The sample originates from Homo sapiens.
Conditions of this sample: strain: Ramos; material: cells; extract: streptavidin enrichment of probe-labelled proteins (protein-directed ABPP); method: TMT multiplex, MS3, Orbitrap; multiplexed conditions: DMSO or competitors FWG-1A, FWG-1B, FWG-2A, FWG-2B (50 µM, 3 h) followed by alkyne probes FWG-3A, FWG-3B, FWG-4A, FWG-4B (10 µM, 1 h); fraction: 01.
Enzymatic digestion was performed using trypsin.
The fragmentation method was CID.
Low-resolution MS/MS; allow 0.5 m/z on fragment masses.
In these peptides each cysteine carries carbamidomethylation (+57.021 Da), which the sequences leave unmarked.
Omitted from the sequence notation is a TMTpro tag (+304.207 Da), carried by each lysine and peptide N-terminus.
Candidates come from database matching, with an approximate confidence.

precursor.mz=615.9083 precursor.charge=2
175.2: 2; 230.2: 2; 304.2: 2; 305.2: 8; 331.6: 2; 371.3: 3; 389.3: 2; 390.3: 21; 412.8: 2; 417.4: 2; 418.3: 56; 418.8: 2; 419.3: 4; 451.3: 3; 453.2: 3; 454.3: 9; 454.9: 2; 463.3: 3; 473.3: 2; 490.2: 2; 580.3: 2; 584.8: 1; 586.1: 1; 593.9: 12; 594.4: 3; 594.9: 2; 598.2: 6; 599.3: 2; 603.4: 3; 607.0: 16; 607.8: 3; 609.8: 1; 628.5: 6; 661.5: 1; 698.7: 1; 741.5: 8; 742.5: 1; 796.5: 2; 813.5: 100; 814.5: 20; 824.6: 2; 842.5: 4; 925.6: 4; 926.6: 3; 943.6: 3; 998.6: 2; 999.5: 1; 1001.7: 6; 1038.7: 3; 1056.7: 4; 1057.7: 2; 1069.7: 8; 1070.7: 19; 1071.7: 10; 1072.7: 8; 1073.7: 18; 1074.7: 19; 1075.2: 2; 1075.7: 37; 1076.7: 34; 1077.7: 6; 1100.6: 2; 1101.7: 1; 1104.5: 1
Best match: IPLLTTIR (99%)
Modifications: only the fixed ones
Formula: C51[13C]7H104N12[15N]2O14
Monoisotopic mass: 1229.8032 Da
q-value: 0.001
Protein match: WD repeat-containing protein 76 (WDR76, Q9H967)
Location: 532-539
Measured neutral mass: 1229.802 Da
Order taken from the database: P2-L3
Assignments:
y1: 175.2
y3: 389.3
y4: 490.2
y5: 603.4
y7: 813.5
b1: 418.3
b3: 628.5
b4: 741.5
b5: 842.5
b6: 943.6
b7: 1056.7
y3-H2O: 371.3
b6-H2O: 925.6
b7-H2O: 1038.7
a1: 390.3
parent-H2O^2: 607.0
b4 13C: 742.5
y7 13C: 814.5
b7 13C: 1057.7